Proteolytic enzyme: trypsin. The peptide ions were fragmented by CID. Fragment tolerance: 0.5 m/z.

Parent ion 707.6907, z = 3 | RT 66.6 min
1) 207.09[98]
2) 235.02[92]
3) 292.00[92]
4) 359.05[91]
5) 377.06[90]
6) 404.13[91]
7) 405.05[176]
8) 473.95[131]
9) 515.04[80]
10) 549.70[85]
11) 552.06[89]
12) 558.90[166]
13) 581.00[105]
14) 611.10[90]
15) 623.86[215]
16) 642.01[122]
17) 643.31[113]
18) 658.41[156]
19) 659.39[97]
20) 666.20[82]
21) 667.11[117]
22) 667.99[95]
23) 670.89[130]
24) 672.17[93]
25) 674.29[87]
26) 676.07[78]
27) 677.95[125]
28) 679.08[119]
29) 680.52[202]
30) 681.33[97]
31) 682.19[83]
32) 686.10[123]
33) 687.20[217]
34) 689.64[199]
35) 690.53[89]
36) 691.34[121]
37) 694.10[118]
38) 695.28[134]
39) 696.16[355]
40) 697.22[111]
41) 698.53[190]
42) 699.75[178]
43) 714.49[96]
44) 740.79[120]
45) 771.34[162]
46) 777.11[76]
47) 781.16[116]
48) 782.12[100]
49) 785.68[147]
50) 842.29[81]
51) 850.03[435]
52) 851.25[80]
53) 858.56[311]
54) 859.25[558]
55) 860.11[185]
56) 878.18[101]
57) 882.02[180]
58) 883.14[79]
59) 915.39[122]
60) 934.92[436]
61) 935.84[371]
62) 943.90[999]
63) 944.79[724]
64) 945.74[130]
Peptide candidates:
1. SFGLFKPDLSM(ox)TYDVGLSK	0.99
Calculated mass: 2120.0500 Da
Matched intensity: 24%
Measured neutral mass: 2120.050 Da
Residues whose order the peaks leave open: S1-F2, K6-P7, D8-L9, M11-T12, Y13-V15, G16-K19
Annotated peaks: a2 = 207.09, b2 = 235.02, b3 = 292.00, y4 = 404.13, b4 = 405.05, y9²⁺ = 515.04, b5 = 552.06, y10²⁺ = 558.90, b12²⁺ = 670.89, b7 = 777.11, y7 = 781.16, y15²⁺ = 858.56, y16²⁺ = 915.39, y17²⁺ = 943.90